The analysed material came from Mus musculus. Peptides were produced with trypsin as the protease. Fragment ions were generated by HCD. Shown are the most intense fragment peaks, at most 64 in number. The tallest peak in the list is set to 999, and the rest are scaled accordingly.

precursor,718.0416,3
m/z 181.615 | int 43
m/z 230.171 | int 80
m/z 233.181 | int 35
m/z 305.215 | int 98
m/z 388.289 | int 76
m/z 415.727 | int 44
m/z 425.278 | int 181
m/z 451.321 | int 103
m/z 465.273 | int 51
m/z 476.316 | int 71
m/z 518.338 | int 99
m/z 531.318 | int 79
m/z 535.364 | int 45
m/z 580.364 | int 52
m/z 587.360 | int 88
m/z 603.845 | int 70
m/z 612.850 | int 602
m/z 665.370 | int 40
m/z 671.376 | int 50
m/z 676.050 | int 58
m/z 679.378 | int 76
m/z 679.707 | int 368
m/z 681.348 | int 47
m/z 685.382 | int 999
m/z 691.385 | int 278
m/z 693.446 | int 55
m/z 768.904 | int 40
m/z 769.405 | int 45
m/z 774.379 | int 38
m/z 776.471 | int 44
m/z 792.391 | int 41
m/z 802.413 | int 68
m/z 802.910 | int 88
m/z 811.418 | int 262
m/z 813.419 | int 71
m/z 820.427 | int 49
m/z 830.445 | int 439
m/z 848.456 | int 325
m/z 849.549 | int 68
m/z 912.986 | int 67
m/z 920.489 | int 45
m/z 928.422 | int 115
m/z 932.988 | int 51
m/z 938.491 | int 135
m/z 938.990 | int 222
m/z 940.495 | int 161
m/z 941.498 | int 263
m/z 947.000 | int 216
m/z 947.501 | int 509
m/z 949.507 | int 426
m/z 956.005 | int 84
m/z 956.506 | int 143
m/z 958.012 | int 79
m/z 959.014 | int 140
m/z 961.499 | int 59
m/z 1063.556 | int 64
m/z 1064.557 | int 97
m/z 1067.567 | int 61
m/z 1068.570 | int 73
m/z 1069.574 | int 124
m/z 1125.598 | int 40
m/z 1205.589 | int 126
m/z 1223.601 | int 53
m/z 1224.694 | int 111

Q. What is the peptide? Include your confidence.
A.
  (+304.21)-GRS(+79.97)QDYPDRLEK(+304.21) (near certain)

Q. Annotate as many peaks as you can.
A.
305.215 cleaved tag
415.727 b(5)-H3PO4 2+
425.278 y(4) 2+
451.321 y(1)
518.338 b(2)
531.318 y(6) 2+
580.364 y(2)
587.360 b(3)-H3PO4
603.845 y(7)-H2O 2+
612.850 y(7) 2+
681.348 b(9)-H3PO4 2+
685.382 precursor-H3PO4 3+
693.446 y(3)
768.904 y(10)-H3PO4 2+
769.405 y(10)-H3PO4 2+ isotope
802.413 b(11)-H3PO4 2+
802.910 b(11)-H3PO4 2+ isotope
830.445 b(5)-H3PO4
849.549 y(4)
928.422 b(5)
1205.589 b(8)-H3PO4
1224.694 y(7)

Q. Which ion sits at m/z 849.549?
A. m/z 849.549 is due to y(4), that is, the last 4 residues (RLEK), charge 1+.

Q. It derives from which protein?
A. Regulating synaptic membrane exocytosis protein 1 (Rims1, Q99NE5), residues 344 to 355.

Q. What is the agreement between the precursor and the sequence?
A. By calculation the m/z is 718.0396, which means an error of +2.7 ppm.

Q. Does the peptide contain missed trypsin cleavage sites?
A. Yes, 2; the enzyme did not cut after R2 and R9.